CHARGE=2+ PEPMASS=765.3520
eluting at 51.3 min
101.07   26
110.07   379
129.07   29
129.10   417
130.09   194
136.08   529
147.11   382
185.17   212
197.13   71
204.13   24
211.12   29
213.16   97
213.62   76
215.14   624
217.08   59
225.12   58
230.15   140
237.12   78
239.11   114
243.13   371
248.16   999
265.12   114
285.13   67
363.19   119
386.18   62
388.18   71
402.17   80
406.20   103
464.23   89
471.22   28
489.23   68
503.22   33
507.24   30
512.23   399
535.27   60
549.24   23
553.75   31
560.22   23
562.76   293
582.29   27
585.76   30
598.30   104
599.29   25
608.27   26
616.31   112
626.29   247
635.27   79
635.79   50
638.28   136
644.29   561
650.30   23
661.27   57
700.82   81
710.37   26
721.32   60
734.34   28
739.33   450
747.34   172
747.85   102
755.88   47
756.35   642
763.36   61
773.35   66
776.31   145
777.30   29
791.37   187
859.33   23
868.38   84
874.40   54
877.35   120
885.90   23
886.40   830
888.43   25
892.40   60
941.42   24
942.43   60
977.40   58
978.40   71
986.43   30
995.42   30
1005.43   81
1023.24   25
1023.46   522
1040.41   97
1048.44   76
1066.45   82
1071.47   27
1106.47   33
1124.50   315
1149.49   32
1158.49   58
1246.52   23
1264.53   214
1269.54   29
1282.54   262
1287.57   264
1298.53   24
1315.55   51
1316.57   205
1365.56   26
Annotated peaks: y_1 +K (147.11), y_2 +T (248.16), y_3 +D (363.19), y_4 +T (464.23), y_6 +CA (638.28), y_7 +T (739.33), y_8 +F (886.40), y_9 +H (1023.46), y_9^2 (512.23), y_10 +T (1124.50), y_10^2 (562.76), y_11 +Y (1287.57), y_12^2 +I (700.82), b_2 +EI (243.13), b_3 +Y (406.20), b_4 +T (507.24), b_6 +HF (791.37), b_11 (1282.54), y_1-18 (129.10), y_1-17 (130.09), y_2-18 (230.15), y_7-18 (721.32), y_9-18^2 (503.22), y_10-18^2 (553.75), b_2-18 (225.12), b_3-18 (388.18), b_4-18 (489.23), b_5-18 (626.29), b_7-18 (874.40), b_10-18 (1149.49), b_11-18 (1264.53), a_2 (215.14), parent-18^2 (756.35), int(TH-28) (211.12), int(TD) (217.08), int(YT-28) (237.12), int(TH) (239.11), int(YT) (265.12), int(HF) (285.13), int(YTH) (402.17), int(YTHF) (549.24), immonium H (110.07), immonium Y (136.08)
Assignment: EIYTHFTCATDTK (prob. 99%)
PTMs: none | Formula: C67H100N16O23S | Calculated monoisotopic mass: 1528.6868 Da | Mass error: +1.7 ppm | Matched intensity: 72% | Cleavages seen: 11 of 12 | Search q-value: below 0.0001

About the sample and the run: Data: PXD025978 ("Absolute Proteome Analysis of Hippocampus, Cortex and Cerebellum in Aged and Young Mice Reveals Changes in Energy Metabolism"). This one is from Mus musculus. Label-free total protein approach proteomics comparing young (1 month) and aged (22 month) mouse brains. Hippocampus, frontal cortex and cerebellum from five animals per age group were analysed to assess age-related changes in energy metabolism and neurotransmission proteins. Sample conditions: strain: C57BL/10J; extract: SDS lysate, MED FASP LysC and trypsin digest. Protease for the digest: trypsin. These are HCD spectra acquired on Q Exactive HF.